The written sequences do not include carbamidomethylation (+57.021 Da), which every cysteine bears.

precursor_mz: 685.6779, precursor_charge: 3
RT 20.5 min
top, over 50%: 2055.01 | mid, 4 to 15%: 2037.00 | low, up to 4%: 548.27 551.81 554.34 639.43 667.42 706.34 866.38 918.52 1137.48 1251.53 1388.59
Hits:
1. RVLGQLHGGPSSCSATGTNR (90%)
Calculated mass: 2054.0076 Da | Bond coverage: 8 of 19 | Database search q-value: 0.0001 | Protein match: Protease 1 (P15636) | Location: 409-428 | Order not fixed by the main ion series: R1-Q5, P10-S11, S14-A15, T16-R20
Annotated peaks: 2055.01: prec; 667.42: b6; 1251.53: y13; 918.52: b9; 1388.59: y14; 554.34: b5; 866.38: y8; 706.34: y7; 548.27: y5; 1137.48: y11; 551.81: b11++

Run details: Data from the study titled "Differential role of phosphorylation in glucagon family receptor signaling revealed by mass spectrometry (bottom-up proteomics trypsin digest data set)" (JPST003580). The material is from Homo sapiens. The digest was prepared with trypsin.